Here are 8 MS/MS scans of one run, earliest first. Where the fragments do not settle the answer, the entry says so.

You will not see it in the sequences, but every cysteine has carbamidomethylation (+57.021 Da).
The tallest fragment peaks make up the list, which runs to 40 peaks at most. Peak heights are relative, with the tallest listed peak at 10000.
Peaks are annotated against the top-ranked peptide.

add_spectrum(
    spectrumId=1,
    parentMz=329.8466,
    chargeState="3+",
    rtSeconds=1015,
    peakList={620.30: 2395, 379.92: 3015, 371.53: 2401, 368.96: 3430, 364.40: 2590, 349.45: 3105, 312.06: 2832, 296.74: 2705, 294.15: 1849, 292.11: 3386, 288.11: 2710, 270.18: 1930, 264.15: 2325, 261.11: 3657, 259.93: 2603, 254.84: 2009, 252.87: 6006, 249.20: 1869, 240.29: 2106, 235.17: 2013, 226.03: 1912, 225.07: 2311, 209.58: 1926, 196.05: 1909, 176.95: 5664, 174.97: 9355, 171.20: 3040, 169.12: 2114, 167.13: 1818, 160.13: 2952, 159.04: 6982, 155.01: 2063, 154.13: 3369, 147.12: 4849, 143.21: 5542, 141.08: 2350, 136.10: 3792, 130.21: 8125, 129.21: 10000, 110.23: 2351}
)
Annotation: 110.23 is imm. H; 129.21 is y(1)-H2O; 143.21 is b(2); 147.12 is y(1); 240.29 is b(3)-H2O; 259.93 is y(4)(2+); 294.15 is y(2)
Proposed peptide: AADLVHSFK (50%)

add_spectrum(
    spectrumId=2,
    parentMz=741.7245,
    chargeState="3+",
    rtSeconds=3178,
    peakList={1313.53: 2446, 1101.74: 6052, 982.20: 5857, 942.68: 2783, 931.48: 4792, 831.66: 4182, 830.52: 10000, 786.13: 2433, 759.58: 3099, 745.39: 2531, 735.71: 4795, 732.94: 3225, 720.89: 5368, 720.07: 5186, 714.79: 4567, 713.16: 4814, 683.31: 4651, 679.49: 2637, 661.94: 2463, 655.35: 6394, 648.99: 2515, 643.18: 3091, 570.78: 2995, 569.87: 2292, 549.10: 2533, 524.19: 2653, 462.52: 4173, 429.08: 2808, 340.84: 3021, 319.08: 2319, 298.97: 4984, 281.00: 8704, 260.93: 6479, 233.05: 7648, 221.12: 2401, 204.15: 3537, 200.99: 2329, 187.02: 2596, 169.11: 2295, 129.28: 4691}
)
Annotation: 129.28 is y(1)-H2O; 187.02 is y(2)-NH3; 204.15 is y(2); 233.05 is a(2); 260.93 is b(2); 319.08 is y(3); 524.19 is y(15)(3+); 569.87 is b(15)(3+); 655.35 is y(18)(3+); 732.94 is b(13)(2+); 735.71 is p-H2O(3+); 759.58 is y(7); 830.52 is y(8); 831.66 is y(8) isotope; 931.48 is y(17)(2+); 982.20 is y(18)(2+); 1101.74 is y(11); 1313.53 is y(13)
Proposed peptide: M[Oxidation]LTYEKKPDSAIAEIVVDGK (90%)

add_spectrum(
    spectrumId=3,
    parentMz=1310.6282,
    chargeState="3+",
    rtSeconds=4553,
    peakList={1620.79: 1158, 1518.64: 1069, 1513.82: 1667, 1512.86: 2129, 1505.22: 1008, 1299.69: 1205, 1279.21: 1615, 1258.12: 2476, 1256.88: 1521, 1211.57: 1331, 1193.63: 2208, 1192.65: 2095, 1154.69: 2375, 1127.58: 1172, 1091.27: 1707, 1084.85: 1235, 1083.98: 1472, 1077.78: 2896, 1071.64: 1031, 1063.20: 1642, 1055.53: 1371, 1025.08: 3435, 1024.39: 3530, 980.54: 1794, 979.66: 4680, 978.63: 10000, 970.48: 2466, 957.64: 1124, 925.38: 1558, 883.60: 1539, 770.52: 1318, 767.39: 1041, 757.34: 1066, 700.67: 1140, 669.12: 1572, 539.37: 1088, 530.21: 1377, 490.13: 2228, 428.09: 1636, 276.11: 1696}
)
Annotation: none made
Proposed peptide: not identified

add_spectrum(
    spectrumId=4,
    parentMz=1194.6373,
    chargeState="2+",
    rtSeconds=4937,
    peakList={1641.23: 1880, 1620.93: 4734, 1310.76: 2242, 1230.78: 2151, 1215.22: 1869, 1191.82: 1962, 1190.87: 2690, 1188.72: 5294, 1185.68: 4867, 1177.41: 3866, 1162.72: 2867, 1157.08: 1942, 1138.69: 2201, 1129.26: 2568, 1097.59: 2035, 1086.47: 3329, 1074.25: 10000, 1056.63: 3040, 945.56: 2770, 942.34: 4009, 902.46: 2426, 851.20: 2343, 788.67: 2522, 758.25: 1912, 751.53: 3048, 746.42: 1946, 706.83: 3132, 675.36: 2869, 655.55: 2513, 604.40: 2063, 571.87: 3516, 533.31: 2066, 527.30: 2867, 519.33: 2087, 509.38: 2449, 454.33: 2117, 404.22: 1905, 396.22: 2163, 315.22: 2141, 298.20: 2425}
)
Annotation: 315.22 is y(3)-H2O; 396.22 is b(4); 404.22 is y(4); 519.33 is y(5); 655.55 is b(7); 751.53 is b(8)-NH3; 945.56 is y(9); 1056.63 is y(10)-NH3; 1074.25 is y(21)(2+); 1129.26 is y(22)-H2O(2+); 1185.68 is p-H2O(2+); 1620.93 is y(15)
Proposed peptide: LKPGSATLPFFGVQPVMVDAEGK (90%)

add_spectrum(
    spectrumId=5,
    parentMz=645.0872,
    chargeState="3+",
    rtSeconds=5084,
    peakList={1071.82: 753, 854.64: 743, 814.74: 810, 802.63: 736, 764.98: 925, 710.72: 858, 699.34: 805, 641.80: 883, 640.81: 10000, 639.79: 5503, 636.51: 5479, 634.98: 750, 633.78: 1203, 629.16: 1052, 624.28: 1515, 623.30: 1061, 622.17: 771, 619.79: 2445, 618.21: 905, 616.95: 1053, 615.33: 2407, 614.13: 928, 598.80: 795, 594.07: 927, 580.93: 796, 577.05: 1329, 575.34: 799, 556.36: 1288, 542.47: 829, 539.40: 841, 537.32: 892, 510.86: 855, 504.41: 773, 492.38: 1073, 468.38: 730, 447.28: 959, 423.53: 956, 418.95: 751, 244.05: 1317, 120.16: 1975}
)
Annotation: none made
Proposed peptide: no peptide assigned

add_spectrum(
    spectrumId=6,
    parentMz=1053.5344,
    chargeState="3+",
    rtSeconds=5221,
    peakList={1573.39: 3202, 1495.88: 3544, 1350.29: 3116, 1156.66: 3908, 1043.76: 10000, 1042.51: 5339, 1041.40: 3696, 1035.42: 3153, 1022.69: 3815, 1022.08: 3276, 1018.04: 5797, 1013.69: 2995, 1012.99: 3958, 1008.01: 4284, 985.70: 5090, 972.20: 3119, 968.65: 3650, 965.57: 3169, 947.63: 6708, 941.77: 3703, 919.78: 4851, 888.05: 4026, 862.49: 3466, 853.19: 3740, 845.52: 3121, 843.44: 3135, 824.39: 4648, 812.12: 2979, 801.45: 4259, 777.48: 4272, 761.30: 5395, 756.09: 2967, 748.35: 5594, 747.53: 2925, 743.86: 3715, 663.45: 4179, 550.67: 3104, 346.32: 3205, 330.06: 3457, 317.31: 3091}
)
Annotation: 748.35 is y(14)(2+); 843.44 is y(7); 965.57 is b(10); 1043.76 is y(9); 1495.88 is y(14)
Proposed peptide: VLEHAVSSAAPGATPGAFPQIGGISFSFDATR (60%)

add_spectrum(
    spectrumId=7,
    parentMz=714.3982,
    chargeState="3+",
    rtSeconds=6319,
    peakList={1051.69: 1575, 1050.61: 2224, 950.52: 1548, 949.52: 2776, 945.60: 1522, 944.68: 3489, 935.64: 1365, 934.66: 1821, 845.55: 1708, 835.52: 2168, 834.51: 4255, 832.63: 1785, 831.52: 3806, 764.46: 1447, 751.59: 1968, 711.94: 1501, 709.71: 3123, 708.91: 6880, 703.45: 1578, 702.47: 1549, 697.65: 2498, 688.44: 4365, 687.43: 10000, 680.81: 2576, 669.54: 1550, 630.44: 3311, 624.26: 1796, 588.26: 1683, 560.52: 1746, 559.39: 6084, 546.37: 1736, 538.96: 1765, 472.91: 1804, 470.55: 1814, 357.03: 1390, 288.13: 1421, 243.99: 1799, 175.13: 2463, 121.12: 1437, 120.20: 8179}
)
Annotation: 120.20 is imm. F; 175.13 is y(1); 288.13 is y(2); 472.91 is b(9)(2+); 546.37 is b(10)(2+); 559.39 is y(5); 560.52 is y(5) isotope; 630.44 is y(6); 687.43 is y(7); 688.44 is y(7) isotope; 702.47 is b(7); 831.52 is b(8); 832.63 is b(8) isotope; 834.51 is y(8); 835.52 is y(8) isotope; 944.68 is b(9); 945.60 is b(9) isotope; 949.52 is y(9); 950.52 is y(9) isotope; 1050.61 is y(10); 1051.69 is y(10) isotope
Proposed peptide: VPHAALLELFTDFGAGTLIR (99%)

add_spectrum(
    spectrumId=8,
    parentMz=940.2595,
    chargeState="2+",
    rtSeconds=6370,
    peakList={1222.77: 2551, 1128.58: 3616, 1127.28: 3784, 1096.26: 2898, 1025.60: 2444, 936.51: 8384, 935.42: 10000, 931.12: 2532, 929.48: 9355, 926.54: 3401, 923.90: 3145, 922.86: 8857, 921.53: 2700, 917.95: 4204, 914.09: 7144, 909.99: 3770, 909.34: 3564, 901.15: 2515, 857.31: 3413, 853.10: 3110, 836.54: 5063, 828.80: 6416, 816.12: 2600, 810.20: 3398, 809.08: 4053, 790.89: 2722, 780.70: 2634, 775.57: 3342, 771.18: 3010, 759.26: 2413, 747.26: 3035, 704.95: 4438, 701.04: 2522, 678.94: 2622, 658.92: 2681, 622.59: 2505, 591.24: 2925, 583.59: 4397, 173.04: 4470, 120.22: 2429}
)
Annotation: none made
Proposed peptide: unidentified

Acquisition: This sample is of Methylorubrum extorquens PA1 origin. The sample: strain: PA1; material: bacterial cells; setting: in planta (Arabidopsis thaliana phyllosphere). The sample was digested using trypsin. The mass spectrometer used was Orbitrap Fusion, with HCD as the fragmentation method. Fragment tolerance: 0.5 m/z.